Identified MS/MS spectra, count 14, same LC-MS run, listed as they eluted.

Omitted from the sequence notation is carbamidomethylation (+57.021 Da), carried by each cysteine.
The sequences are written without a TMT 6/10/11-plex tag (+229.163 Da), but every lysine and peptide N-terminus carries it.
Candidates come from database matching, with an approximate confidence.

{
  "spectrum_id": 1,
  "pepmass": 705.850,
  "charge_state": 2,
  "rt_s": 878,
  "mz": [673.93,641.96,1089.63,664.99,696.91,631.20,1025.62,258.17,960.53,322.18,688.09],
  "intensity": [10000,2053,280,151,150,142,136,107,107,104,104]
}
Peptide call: M[Oxidation]QQEVVEM[Oxidation]R
ID confidence: 90%
Peak identities: y2 322.18 | b6 960.53 | b7 1089.63

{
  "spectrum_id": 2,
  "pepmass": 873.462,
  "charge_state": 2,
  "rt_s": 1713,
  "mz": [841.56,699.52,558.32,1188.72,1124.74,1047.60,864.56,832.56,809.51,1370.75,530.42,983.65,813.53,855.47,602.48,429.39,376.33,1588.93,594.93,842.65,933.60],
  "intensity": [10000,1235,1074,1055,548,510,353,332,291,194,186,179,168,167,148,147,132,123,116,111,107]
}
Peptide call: AAGEPGTSM[Oxidation]PPEK
ID confidence: 99%
Peak identities: y1 376.33 | b3 429.39 | a4 530.42 | b4 558.32 | y3 602.48 | y4 699.52 | b7 813.53 | precursor-H2O²⁺ 864.56 | y6 933.60 | b9 1047.60 | y9 1188.72 | b12 1370.75

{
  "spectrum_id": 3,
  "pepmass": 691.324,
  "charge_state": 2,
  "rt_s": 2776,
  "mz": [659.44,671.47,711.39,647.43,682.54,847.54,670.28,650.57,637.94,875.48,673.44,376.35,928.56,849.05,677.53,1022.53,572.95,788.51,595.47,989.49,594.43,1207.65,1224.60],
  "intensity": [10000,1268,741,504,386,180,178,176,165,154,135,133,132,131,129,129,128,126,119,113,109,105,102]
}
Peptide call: YYDGFM[Oxidation]GQR
ID confidence: 90%
Peak identities: b3 671.47 | precursor-H2O²⁺ 682.54 | y6 711.39 | b5 875.48 | b6 1022.53

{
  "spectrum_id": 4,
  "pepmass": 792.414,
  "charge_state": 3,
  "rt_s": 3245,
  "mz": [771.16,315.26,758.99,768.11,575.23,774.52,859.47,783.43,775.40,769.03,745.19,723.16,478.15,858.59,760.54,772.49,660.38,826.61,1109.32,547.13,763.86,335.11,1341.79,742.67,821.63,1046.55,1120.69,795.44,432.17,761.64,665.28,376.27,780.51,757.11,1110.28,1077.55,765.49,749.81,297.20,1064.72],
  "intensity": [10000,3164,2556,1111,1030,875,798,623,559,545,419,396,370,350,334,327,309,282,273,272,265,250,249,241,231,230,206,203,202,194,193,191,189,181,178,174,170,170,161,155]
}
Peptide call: GEEDDSLAIKPPQQM[Oxidation]SR
ID confidence: 90%
Peak identities: b4 660.38 | b10²⁺ 758.99 | y13²⁺ 858.59 | y7 859.47 | b8 1046.55

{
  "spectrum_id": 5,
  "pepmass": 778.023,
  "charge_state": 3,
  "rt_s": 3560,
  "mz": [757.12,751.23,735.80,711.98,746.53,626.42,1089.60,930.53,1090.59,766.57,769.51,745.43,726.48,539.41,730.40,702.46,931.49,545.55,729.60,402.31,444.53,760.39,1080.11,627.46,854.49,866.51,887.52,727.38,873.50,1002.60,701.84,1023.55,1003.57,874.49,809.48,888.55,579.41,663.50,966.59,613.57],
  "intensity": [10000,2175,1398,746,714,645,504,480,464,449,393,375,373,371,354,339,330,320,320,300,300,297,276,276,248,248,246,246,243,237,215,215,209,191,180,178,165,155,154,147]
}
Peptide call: TFTM[Oxidation]M[Oxidation]GPSESDNFSHNLR
ID confidence: 90%
Peak identities: y3 402.31 | y4 539.41 | y9²⁺ 545.55 | b3 579.41 | y5 626.42 | y5+i 627.46 | y12²⁺ 701.84 | b4 726.48 | y13²⁺ 730.40 | b5 873.50 | y7 887.52 | y7+i 888.55 | b6 930.53 | b6+i 931.49 | y8 1002.60 | y9 1089.60

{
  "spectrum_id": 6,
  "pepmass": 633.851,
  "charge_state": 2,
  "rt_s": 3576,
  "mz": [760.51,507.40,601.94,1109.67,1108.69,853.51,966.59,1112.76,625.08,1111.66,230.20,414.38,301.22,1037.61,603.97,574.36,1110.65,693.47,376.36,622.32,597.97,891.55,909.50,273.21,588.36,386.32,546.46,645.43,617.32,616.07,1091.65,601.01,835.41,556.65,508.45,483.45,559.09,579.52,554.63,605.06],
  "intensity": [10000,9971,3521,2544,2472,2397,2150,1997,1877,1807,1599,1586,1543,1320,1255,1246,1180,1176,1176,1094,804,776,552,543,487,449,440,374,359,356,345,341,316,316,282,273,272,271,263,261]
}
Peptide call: ALCADMK
ID confidence: 99%
Peak identities: a1 273.21 | b1 301.22 | y1 376.36 | a2 386.32 | b2 414.38 | y2 507.40 | y2+i 508.45 | a3 546.46 | b3 574.36 | y3 622.32 | precursor-H2O²⁺ 625.08 | b4 645.43 | y4 693.47 | b5 760.51 | y5-H2O 835.41 | y5 853.51 | b6 891.55 | y6 966.59

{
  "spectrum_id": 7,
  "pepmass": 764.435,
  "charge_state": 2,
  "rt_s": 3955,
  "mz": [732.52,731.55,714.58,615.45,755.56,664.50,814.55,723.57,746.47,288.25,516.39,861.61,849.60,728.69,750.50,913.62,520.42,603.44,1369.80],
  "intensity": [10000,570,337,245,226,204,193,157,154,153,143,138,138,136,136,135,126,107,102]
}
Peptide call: ASQVVFM[Oxidation]SGK
ID confidence: 90%
Peak identities: b3 516.39 | y3 520.42 | b4 615.45 | b5 714.58 | precursor-H2O²⁺ 755.56 | b6 861.61

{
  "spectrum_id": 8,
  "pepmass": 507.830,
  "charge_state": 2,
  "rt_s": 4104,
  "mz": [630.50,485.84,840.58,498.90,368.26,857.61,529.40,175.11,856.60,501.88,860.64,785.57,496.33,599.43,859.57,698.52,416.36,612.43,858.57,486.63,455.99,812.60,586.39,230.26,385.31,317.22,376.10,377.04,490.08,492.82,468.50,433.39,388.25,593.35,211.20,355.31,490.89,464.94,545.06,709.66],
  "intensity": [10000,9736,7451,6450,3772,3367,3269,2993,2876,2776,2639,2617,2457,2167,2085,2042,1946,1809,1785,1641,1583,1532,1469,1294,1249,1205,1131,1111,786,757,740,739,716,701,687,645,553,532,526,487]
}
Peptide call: SVLTPLR
ID confidence: 99%
Peak identities: y1 175.11 | b1 317.22 | y3-NH3 368.26 | y3 385.31 | a2 388.25 | b2 416.36 | precursor-H2O²⁺ 498.90 | b3 529.40 | y5 599.43 | b4-H2O 612.43 | b4 630.50 | y6 698.52 | a6 812.60 | b6 840.58

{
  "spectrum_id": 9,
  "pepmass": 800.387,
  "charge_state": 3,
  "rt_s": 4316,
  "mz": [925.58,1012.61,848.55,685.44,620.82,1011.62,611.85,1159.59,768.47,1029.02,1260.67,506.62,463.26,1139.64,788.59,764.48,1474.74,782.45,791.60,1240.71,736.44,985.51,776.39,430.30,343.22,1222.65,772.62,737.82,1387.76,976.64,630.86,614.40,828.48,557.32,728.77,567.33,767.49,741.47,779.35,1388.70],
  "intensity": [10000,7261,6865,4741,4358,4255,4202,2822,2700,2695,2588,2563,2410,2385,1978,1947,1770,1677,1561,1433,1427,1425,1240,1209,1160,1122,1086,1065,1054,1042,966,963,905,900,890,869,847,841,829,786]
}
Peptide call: TPEQYYQTFSPSSSHSPAR
ID confidence: 99%
Peak identities: y3 343.22 | y4 430.30 | y9²⁺ 463.26 | y10²⁺ or b6²⁺ 506.62 | b3 557.32 | y5 567.33 | b8²⁺ 620.82 | y12²⁺ 630.86 | b4 685.44 | b10²⁺ 737.82 | y7 741.47 | y14-H2O²⁺ 767.49 | y14²⁺ 776.39 | y8 828.48 | b5 848.55 | y9 925.58 | b15-H2O²⁺ 976.64 | b15²⁺ 985.51 | b6 1011.62 | y10 1012.61 | b16²⁺ 1029.02 | b7 1139.64 | y11 1159.59 | b8-H2O 1222.65 | b8 1240.71 | y12 1260.67 | b9 1387.76 | b10 1474.74

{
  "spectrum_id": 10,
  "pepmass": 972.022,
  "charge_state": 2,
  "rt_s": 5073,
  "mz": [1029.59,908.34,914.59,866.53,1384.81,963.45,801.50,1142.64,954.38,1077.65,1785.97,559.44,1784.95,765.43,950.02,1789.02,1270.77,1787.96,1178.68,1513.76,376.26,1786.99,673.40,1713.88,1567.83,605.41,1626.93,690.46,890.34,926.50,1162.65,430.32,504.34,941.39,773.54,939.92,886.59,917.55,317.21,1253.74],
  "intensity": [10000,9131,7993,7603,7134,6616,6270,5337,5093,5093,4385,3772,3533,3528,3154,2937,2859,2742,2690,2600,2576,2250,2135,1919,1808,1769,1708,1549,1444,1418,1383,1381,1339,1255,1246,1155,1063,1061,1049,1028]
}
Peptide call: SLENQLYTCTQK
ID confidence: 99%
Peak identities: b1 317.21 | y1 376.26 | b2 430.32 | y2 504.34 | b3 559.44 | y3 605.41 | b4 673.40 | y4 765.43 | a5 773.54 | b5 801.50 | y5 866.53 | a6 886.59 | b6 914.59 | precursor-H2O²⁺ 963.45 | y6 1029.59 | b7 1077.65 | y7 1142.64 | b8 1178.68 | y8-NH3 1253.74 | y8 1270.77 | y9 1384.81 | y10 1513.76 | b11 1567.83 | y11 1626.93

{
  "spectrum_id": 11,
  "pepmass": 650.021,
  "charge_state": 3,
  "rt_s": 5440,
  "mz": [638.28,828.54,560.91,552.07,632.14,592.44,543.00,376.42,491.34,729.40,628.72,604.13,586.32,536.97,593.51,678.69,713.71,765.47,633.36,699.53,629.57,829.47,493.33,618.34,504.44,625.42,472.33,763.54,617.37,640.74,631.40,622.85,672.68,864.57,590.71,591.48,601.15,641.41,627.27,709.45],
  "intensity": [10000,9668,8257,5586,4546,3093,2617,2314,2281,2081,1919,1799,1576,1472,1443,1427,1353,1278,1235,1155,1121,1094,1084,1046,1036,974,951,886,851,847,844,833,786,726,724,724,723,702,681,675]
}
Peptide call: EQVLEPM[Oxidation]LNGTDK
ID confidence: 99%
Peak identities: y1 376.42 | y2 491.34 | b7²⁺ 536.97 | y8²⁺ 560.91 | b3 586.32 | y3 592.44 | y9²⁺ 625.42 | y4-H2O 631.40 | b9-H2O²⁺ 641.41 | b4 699.53 | b11²⁺ 729.40 | y5 763.54 | b5 828.54 | b5+i 829.47

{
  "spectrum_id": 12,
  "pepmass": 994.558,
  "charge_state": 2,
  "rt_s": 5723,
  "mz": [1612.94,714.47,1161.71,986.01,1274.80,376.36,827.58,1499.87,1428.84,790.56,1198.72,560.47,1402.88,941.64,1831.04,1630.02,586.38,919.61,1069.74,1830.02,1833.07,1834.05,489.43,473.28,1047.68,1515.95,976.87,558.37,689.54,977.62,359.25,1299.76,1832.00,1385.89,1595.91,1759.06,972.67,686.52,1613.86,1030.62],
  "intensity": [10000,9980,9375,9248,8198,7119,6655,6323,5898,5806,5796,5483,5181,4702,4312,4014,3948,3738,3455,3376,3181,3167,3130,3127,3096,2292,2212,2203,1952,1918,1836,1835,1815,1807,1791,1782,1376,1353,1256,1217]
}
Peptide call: ENLQLNQETEAIK
ID confidence: 99%
Peak identities: b1 359.25 | y1 376.36 | b2 473.28 | y2 489.43 | a3 558.37 | y3 560.47 | b3 586.38 | a4 686.52 | y4 689.54 | b4 714.47 | y5 790.56 | b5 827.58 | y6 919.61 | b6 941.64 | precursor-H2O²⁺ 986.01 | y7-NH3 1030.62 | y7 1047.68 | b7 1069.74 | y8 1161.71 | b8 1198.72 | y9 1274.80 | b9 1299.76 | y10-NH3 1385.89 | y10 1402.88 | b10 1428.84 | b11 1499.87 | y11 1515.95 | b12-NH3 1595.91 | b12 1612.94 | b12+i 1613.86 | y12 1630.02

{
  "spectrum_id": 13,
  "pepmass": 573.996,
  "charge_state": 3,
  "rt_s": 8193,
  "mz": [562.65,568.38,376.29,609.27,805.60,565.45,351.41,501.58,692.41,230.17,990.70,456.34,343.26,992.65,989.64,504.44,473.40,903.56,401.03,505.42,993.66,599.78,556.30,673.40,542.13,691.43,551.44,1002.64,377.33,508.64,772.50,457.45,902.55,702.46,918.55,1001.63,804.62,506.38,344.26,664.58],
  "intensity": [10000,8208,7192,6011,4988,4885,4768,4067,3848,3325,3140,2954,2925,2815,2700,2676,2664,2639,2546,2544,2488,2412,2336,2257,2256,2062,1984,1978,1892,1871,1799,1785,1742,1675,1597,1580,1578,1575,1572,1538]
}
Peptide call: LVDVMDVNTQK
ID confidence: 99%
Peak identities: b1 343.26 | y1 376.29 | y1+i 377.33 | b7²⁺ 501.58 | y2 504.44 | precursor-H2O³⁺ 568.38 | b9²⁺ 609.27 | y4-NH3 702.46 | b6 902.55 | b7 1001.63

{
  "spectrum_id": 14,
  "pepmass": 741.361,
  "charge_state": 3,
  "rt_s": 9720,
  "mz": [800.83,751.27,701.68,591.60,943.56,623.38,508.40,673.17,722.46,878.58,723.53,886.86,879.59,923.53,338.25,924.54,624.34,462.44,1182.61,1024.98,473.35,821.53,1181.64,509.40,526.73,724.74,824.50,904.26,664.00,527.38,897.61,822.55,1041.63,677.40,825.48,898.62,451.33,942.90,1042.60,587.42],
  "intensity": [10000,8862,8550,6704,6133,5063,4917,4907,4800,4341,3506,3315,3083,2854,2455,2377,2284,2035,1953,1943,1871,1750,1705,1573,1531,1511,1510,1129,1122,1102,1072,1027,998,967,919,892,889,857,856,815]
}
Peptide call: SCAEFVEEYGVVDGIYR
ID confidence: 99%
Peak identities: y2 338.25 | y3 451.33 | b6²⁺ 462.44 | y4 508.40 | y4+i 509.40 | b8²⁺ 591.60 | y5 623.38 | y5+i 624.34 | b9-H2O²⁺ 664.00 | b9²⁺ 673.17 | b4 677.40 | b10²⁺ 701.68 | y6 722.46 | b11²⁺ 751.27 | b12²⁺ 800.83 | y7 821.53 | y7+i 822.55 | b5 824.50 | b5+i 825.48 | y8 878.58 | y8+i 879.59 | b14²⁺ 886.86 | b6 923.53 | b15²⁺ 942.90 | b16²⁺ 1024.98 | y9 1041.63 | b8 1181.64

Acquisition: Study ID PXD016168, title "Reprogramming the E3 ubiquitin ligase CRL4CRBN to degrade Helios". Taxon: Homo sapiens. Experimental condition: run type: fraction series; strain: Jurkat; material: cells; health: T-cell acute lymphoblastic leukemia cell line; time: 4 hours; tmt channels: vehicle (DMSO) x3, ALV1 1 µM, ALV2 1 µM; fraction: 13. The enzyme used for digestion was trypsin. Acquisition details: instrument Orbitrap Fusion Lumos, fragmentation CID. Expect fragment mass errors of up to 0.5 m/z.